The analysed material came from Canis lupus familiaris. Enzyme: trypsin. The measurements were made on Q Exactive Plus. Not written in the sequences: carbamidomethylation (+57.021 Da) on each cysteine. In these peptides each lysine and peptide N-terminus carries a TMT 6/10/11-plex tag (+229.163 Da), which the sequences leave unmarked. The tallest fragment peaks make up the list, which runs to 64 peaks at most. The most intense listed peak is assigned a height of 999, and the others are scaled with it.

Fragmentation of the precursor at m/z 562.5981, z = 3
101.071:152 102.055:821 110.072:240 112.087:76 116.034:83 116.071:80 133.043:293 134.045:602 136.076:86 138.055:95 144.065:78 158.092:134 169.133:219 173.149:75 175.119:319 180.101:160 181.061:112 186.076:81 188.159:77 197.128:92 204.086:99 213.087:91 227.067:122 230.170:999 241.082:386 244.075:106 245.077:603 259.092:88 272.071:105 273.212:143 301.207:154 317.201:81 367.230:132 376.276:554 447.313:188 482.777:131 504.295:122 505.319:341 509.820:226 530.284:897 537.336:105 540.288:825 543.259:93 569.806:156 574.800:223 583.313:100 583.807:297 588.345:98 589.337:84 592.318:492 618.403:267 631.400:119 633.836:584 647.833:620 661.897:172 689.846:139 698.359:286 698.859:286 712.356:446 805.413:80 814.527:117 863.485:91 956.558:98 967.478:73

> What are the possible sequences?
APRPPSEDSQEED
Reliability: firm
Alternatives: none close

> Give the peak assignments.
m/z 134.05: y1
m/z 301.21: b1
m/z 482.78: b7^2+
m/z 540.29: b8^2+
m/z 583.81: b9^2+
m/z 647.83: b10^2+
m/z 712.36: b11^2+
m/z 116.03: y1-H2O
m/z 245.08: y2-H2O
m/z 537.34: b3-NH3
m/z 574.80: b9-H2O^2+
m/z 273.21: a1
m/z 101.07: Q immonium
m/z 102.06: E immonium
m/z 112.09: R-NH3 immonium
m/z 230.17: whole tag